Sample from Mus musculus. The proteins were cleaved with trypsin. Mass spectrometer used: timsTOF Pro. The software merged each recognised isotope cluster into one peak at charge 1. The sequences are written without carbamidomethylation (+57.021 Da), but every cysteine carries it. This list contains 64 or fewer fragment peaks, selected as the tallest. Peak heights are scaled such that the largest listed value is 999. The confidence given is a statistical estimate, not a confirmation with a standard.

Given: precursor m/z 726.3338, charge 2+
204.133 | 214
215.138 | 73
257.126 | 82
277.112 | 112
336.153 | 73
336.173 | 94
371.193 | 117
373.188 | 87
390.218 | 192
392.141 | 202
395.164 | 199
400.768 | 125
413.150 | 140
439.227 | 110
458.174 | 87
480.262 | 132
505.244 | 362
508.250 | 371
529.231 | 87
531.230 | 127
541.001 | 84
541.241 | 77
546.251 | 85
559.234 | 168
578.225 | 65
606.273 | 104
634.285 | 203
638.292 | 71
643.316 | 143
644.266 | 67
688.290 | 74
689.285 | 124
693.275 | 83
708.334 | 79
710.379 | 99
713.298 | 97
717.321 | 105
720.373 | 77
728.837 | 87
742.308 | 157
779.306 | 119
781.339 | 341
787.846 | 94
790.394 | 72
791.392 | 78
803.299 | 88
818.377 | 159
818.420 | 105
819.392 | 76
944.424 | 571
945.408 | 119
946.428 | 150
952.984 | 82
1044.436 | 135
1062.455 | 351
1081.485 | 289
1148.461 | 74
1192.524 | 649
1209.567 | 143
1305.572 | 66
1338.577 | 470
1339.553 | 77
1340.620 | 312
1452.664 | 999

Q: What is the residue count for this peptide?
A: A total of 11 residues.

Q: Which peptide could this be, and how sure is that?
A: IEQHYFEDWGK
Confidence: confident, 99%

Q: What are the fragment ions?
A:
1192.524 → y_9-NH3
944.424 → y_7
1338.577 → y_10
508.250 → b_4
505.244 → y_4
1062.455 → b_8
781.339 → y_6
1081.485 → y_8
204.133 → y_2
634.285 → y_5
390.218 → y_3
818.377 → b_6
1044.436 → b_8-H2O
371.193 → b_3
717.321 → precursor-H2O++
373.188 → y_3-NH3
541.241 → y_8++
215.138 → a_2
790.394 → a_6
644.266 → b_10-H2O++
1305.572 → b_10
578.225 → int FEDW